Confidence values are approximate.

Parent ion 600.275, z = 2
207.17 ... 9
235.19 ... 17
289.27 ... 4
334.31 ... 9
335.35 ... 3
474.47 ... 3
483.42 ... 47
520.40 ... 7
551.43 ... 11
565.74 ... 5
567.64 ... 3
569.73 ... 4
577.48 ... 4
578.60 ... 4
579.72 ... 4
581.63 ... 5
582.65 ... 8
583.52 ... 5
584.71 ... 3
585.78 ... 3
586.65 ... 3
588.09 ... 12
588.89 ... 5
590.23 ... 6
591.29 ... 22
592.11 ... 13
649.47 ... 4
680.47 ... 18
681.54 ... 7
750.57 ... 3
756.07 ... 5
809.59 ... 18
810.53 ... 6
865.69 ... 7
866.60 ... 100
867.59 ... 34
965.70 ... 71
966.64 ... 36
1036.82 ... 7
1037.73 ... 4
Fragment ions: y5 at 551.43, y6 +E at 680.47, y7 +E at 809.59, y8 +G at 866.60, y9 +V at 965.70, y9++ at 483.42, y10 +A at 1036.82, b2 +YA at 235.19, b3 +V at 334.31, b5 +GE at 520.40, b6 +E at 649.47, b7 +T at 750.57, b8 +D at 865.69, y9-H2O++ at 474.47, a2 at 207.17, parent-H2O++ at 591.29, y6 13C at 681.54, y7 13C at 810.53, y8 13C at 867.59, y10 13C at 1037.73
Proposed peptides:
1. YAVGEETDTSK, probability 99%
Elemental formula: C50H78N12O22 | Share of listed intensity explained: 75% | Bond coverage: 8 of 10

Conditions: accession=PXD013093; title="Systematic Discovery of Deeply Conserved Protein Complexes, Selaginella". The sample comes from Selaginella moellendorffii. Experimental condition: run type: fraction series; material: green tissue; extract: native protein extract, size exclusion chromatography; fraction: SEC fraction 20. Digestion enzyme: trypsin. The spectra were recorded on Orbitrap Fusion Lumos. Fragment tolerance: 0.5 m/z.